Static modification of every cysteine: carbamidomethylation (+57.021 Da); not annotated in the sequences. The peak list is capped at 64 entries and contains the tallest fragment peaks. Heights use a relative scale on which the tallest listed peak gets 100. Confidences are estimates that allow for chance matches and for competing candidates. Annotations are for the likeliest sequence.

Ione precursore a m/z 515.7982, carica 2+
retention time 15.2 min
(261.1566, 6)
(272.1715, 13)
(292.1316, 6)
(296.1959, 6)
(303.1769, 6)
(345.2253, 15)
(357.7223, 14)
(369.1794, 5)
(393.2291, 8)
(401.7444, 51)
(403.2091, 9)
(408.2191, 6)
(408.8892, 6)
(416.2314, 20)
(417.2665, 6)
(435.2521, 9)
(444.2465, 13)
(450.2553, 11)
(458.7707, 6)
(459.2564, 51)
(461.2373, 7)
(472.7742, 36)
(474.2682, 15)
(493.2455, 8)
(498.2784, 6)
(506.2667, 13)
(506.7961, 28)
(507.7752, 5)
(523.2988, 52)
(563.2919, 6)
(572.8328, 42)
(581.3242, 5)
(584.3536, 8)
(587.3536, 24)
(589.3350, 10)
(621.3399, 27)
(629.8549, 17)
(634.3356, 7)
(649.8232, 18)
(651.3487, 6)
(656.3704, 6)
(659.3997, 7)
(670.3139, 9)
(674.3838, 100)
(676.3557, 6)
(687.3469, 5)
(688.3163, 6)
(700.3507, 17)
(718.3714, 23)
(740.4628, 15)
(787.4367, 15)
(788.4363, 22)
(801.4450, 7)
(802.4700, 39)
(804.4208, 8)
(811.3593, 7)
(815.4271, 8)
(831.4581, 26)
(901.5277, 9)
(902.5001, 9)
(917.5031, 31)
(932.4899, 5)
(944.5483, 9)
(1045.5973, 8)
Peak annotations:
* 345.2253 = y3
* 393.2291 = y7-NH3^2+
* 401.7444 = y7^2+
* 444.2465 = b4
* 450.2553 = y8-H2O^2+
* 459.2564 = y8^2+
* 474.2682 = y4
* 506.7961 = p-H2O^2+
* 587.3536 = y5
* 656.3704 = y6-H2O
* 674.3838 = y6
* 802.4700 = y7
* 917.5031 = y8
Peptide: IDKSLEGLR [tentative, 50%]; else IDKSIEGLR [tentative, 50%]
Measured neutral mass: 1029.582 Da

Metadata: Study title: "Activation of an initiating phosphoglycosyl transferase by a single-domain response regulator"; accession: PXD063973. Taxon: Myxococcus xanthus DK 1622. Conditions of this sample: strain: DK1622 background; material: cells. Protease: trypsin. Peptides were fragmented with HCD and the spectra were recorded on Orbitrap Exploris 480.